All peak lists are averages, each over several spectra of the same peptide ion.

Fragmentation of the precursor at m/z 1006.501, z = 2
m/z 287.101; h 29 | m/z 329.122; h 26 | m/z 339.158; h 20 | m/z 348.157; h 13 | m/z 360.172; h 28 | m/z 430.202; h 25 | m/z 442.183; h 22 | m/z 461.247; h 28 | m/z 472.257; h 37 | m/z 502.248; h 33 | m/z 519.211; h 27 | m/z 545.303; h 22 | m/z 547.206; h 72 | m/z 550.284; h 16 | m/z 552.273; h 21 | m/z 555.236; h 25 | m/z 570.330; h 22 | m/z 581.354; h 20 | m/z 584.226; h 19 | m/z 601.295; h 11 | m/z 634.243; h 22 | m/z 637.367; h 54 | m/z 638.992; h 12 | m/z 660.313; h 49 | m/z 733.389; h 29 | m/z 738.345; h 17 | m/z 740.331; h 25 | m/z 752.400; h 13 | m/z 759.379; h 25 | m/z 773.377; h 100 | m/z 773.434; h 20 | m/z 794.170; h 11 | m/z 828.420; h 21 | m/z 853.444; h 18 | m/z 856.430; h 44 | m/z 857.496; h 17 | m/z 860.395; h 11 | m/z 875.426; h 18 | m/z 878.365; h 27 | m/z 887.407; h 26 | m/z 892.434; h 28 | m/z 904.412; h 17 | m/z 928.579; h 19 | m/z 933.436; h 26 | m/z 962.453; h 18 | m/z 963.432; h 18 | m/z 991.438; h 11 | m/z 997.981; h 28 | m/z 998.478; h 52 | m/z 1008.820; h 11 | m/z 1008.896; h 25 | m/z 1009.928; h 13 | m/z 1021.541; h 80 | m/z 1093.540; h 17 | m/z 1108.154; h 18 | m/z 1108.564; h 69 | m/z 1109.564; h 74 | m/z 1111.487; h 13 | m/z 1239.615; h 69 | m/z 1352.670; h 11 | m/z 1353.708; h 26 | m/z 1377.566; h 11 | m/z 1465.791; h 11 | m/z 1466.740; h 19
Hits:
  AETNMLLMSPATDGKPHAK - firm, 99%
Modifications: none | Formula: C85H142N24O28S2 | Explained intensity: 54% | Residues the ladder does not order: A1-M5, P10-A11, G14-A18
Fragment ions:
773.38  b7+
1021.54  y10+
1109.56  y11+ isotope
547.21  b5+
1108.56  y11+
1239.62  y12+
637.37  y6+
998.48  p-NH3++ isotope
660.31  b6+
472.26  internal NMLL
502.25  y10-H2O++
733.39  y14++
997.98  p-NH3++
519.21  a5+
933.44  b18++
887.41  b8-NH3+
442.18  internal PATDG
853.44  y8+
962.45  y18-NH3++
904.41  b8+
752.40  y7+
1352.67  y13+
991.44  b9+
1465.79  y14+

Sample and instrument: The origin of the sample is Zea mays. The fragmentation method was CID.